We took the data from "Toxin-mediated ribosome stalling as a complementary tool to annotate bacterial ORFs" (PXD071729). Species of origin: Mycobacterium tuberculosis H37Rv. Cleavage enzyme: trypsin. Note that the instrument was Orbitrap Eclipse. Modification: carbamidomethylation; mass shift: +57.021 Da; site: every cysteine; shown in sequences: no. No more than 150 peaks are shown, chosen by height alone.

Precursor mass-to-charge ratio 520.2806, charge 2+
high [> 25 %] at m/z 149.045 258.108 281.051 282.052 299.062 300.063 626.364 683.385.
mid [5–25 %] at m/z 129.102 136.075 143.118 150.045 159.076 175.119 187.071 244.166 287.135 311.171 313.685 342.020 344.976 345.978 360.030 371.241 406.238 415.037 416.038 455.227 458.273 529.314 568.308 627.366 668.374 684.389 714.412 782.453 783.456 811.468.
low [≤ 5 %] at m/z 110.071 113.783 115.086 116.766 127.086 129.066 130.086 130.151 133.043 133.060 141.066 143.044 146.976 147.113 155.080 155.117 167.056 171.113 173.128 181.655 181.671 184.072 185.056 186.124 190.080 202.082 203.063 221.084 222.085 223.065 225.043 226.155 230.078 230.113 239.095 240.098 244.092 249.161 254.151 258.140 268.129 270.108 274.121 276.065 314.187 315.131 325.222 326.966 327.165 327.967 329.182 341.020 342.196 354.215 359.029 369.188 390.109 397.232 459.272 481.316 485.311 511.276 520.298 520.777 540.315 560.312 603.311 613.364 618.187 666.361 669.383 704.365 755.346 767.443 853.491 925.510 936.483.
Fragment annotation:
* 159.076 = a2
* 175.119 = y1
* 187.071 = b2
* 230.113 = a3
* 240.098 = b3-H2O
* 254.151 = int(VGP)
* 258.108 = b3
* 313.685 = y6++
* 314.187 = y6++ 13C
* 342.196 = y7++
* 354.215 = y3-NH3
* 371.241 = y3
* 458.273 = y4
* 459.272 = y4 13C
* 511.276 = precursor-H2O++
* 529.314 = y5
* 626.364 = y6
* 627.366 = y6 13C
* 666.361 = y7-NH3
* 683.385 = y7
* 684.389 = y7 13C
* 782.453 = y8
* 783.456 = y8 13C
* 853.491 = y9
Possible identities:
  ADAVGPASPVR (firm)
Mods: none
Elemental formula: C44H74N14O15
Error: +0.8 ppm
Intensity explained: 36%
Bonds covered: 8 of 10
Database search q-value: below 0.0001
Taxon: Mycobacterium tuberculosis
Neutral mass: 1038.547 Da
Order not fixed by the main ion series: A1-D2, P9-V10
Looks chimeric with: NDPTQQIPK, 2+, precursor 520.77. Ions: y1 147.113, b2 230.078, y2 244.166, y4 485.311, y5 613.364, y6 714.412, y7 811.468